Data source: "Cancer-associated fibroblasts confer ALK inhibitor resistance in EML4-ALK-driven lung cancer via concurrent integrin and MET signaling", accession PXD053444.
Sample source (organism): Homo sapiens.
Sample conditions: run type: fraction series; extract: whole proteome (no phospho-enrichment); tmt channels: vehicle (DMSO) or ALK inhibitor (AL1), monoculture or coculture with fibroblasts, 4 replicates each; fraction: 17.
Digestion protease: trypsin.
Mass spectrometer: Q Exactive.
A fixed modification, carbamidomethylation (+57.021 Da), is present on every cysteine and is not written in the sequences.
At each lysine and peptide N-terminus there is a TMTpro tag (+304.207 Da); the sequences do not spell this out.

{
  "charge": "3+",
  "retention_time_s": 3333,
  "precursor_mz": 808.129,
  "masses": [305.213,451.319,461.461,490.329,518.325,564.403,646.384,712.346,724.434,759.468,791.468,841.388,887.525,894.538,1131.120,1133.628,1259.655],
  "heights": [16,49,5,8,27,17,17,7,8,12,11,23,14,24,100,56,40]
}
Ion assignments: y1 +K (451.32), y2 +L (564.40), y3 +C (724.43), y5 +GL (894.54), b2 +NV (518.33), b3 +Q (646.38), b4 +L (759.47), b5 +Q (887.53), b8 +ENE (1259.66), a2 (490.33), whole tag (305.21)
Putative peptide: NVQLQENEIRGLCLK
Confidence: confident
PTMs: only the fixed ones; Backbone bonds with an ion: 9 of 14; Source protein: Serine/threonine-protein phosphatase PP1-gamma catalytic subunit (PPP1CC, P36873); Protein positions: 27-41; Measured neutral mass: 2421.365 Da; Order not fixed by the main ion series: N1-V2, E6-E8, I9-R10, G11-L12